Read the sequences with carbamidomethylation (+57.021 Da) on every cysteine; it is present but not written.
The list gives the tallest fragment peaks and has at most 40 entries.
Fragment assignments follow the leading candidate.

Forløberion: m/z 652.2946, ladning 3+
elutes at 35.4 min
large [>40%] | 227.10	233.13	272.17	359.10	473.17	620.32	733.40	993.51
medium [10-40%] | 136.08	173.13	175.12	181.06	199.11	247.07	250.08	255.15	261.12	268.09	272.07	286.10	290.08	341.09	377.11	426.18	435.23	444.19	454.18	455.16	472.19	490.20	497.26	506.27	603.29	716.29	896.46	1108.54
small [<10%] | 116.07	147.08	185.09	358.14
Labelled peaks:
y1	175.12
y2	272.17
y3	435.23
y4	506.27
y5	620.32
y6	733.40
y7	896.46
y8	993.51
y8++	497.26
y9	1108.54
b2	290.08
b3	377.11
b4	490.20
b6	716.29
y2-NH3	255.15
y5-NH3	603.29
b2-H2O	272.07
b3-H2O	359.10
b4-H2O	472.19
int. PE-CO	199.11
int. PE	227.10
int. PY-CO	233.13
int. MD	247.07
int. PY	261.12
int. PEM	358.14
int. PEMD	473.17
immonium Y	136.08
Possible sequences:
#1 ECSIPEMDPYLNAYPR - 99%
Mods: only the fixed ones
Elemental formula: C85H127N21O28S2
Calculated monoisotopic mass: 1953.8601 Da
Mass error: +1.0 ppm
Backbone bonds with an ion: 13 of 15
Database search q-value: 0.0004
Measured neutral mass: 1953.862 Da
Order not fixed by the main ion series: E1-C2, P5-E6

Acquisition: Protease used: trypsin. Note that the instrument was Q Exactive.